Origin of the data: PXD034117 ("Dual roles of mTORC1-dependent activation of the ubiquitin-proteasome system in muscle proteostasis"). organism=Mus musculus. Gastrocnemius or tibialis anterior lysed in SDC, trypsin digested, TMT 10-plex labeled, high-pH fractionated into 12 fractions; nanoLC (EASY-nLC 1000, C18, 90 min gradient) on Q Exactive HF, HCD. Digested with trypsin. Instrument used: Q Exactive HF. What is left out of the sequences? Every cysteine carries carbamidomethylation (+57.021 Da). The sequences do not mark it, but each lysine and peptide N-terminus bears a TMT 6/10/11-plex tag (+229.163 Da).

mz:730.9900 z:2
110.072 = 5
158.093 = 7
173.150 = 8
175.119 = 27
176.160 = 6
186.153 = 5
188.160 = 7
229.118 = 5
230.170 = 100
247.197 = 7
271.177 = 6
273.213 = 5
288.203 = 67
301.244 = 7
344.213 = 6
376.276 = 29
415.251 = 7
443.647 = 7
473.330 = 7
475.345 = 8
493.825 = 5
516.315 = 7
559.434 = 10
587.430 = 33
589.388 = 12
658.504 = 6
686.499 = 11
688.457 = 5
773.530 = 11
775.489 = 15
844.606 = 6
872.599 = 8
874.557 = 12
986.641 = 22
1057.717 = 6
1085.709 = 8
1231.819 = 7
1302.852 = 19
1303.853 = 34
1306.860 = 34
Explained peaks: 376.276: y1 +K | 475.345: y2 +V | 589.388: y3 +N | 688.457: y4 +V | 775.489: y5 +S | 874.557: y6 +V | 587.430: b1 +K | 686.499: b2 +V | 773.530: b3 +S | 872.599: b4 +V | 986.641: b5 +N | 493.825: b5++ | 1085.709: b6 +V | 559.434: a1 | 658.504: a2 | 844.606: a4 | 1057.717: a6 | 230.170: intact tag
Assignment: KVSVNVK [good]
Chemical formula: C58[13C]12H124N13[15N]3O16; Monoisotopic mass: 1459.9695 Da; Error: -2.8 ppm; Backbone bonds with an ion: 6 of 6; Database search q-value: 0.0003; Protein match: Caveolae-associated protein 1 (Cavin1, O54724); Taxon: Mus musculus